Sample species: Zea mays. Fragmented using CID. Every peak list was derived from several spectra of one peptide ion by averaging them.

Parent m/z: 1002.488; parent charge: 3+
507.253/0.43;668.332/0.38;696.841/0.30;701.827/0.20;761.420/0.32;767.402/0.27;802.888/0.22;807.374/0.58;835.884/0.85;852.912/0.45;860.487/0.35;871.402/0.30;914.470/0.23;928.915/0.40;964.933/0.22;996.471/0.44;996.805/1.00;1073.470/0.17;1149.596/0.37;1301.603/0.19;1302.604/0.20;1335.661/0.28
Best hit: LVHTGPGVVSMAN(deam)AGPNTN(deam)GSQFFIC(cam)TVK
Est. probability: 75%
Other possibilities: LVHTGPGVVSMAN(deam)AGPNTNGSQ(deam)FFIC(cam)TVK - 15%
Fragment assignments for the first candidate: 507.25 [y4]; 668.33 [b14++]; 696.84 [b15++]; 701.83 [y12++]; 761.42 [b8]; 767.40 [y6]; 807.37 [y14++]; 835.88 [y15++]; 852.91 [b18++]; 860.49 [b9]; 871.40 [y16++]; 914.47 [y7]; 928.92 [y17++]; 996.47 [precursor-H2O+++]; 996.81 [precursor-NH3+++]; 1073.47 [y20++]; 1149.60 [b12]; 1301.60 [y11]; 1302.60 [y11 isotope]; 1335.66 [b14]